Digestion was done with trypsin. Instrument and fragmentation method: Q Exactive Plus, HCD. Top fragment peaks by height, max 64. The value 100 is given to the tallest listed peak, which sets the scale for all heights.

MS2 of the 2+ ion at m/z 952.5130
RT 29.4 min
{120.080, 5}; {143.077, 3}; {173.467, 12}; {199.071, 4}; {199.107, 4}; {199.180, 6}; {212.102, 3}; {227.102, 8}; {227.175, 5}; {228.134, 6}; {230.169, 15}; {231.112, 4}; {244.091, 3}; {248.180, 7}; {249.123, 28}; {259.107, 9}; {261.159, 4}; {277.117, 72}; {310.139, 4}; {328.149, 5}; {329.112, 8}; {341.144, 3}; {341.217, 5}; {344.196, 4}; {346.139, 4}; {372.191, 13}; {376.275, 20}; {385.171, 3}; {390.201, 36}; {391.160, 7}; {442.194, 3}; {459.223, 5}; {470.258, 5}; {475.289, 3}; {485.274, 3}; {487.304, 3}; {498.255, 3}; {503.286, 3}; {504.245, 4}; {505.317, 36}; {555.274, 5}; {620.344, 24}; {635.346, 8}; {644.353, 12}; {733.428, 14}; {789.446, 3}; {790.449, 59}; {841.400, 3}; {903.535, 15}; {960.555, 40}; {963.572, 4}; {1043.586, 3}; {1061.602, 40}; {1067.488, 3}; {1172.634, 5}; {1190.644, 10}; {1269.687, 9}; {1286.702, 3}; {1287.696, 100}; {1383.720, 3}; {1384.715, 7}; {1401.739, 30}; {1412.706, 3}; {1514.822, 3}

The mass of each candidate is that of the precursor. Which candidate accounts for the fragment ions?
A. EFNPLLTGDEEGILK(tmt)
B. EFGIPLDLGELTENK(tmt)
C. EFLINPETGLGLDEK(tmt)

C, sequence EFLINPETGLGLDEK(tmt).

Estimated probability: 99%
Ion assignments: [(1287.696, "y10"), (277.117, "b2"), (790.449, "y5"), (960.555, "y7"), (1061.602, "y8"), (390.201, "b3"), (505.317, "y2"), (1401.739, "y11"), (249.123, "a2"), (620.344, "y3"), (376.275, "y1"), (903.535, "y6"), (230.169, "tag ion"), (733.428, "y4"), (372.191, "b3-H2O"), (644.353, "y10^2+"), (1190.644, "y9"), (259.107, "b2-H2O"), (1269.687, "y10-H2O"), (635.346, "y10-H2O^2+"), (227.102, "int(PE)"), (1384.715, "y11-NH3"), (199.180, "int(LI-CO)"), (228.134, "int(IN)"), (328.149, "int(PET)"), (555.274, "int(PETGLG)"), (120.080, "immonium F"), (341.217, "int(LIN)"), (227.175, "int(LI)"), (1172.634, "y9-H2O"), (261.159, "int(FL)"), (310.139, "int(PET-H2O)"), (199.107, "int(PE-CO)"), (341.144, "int(NPE)"), (1043.586, "y8-H2O"), (1514.822, "y12"), (1383.720, "y11-H2O"), (487.304, "y2-H2O"), (475.289, "a4"), (212.102, "int(NP)"), (498.255, "int(PETGL)"), (503.286, "b4"), (385.171, "int(PETG)"), (442.194, "int(NPET)"), (485.274, "b4-H2O")]